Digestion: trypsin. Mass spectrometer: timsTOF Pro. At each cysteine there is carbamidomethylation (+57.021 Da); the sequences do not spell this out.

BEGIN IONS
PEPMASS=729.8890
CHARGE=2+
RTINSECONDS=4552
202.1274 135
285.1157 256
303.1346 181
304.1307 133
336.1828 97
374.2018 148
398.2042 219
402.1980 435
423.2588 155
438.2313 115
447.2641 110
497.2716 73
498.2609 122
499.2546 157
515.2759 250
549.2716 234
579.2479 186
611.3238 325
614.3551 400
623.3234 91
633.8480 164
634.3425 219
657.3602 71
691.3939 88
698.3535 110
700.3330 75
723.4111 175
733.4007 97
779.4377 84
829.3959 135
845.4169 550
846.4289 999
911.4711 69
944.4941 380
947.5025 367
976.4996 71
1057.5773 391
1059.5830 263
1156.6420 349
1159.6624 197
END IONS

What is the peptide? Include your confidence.
SSQVLVFSYIGMK
Estimated probability: 0.99

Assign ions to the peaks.
611.32 -> y5, 698.35 -> y6, 845.42 -> y7, 944.49 -> y8, 1057.58 -> y9, 1156.64 -> y10, 303.13 -> b3, 402.20 -> b4, 515.28 -> b5, 614.36 -> b6, 633.85 -> y11-H2O++, 634.34 -> y11-NH3++, 285.12 -> b3-H2O, 497.27 -> b5-H2O, 498.26 -> b5-NH3, 374.20 -> a4, 447.26 -> int. LVFS

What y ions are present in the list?
y5, y6, y7, y8, y9 and y10.

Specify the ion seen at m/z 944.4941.
The peak at m/z 944.4941 is the ion y8, which here means the last 8 residues (VFSYIGMK), charge 1+.

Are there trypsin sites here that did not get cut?
Count: 0.

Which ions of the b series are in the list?
b3, b4, b5 and b6.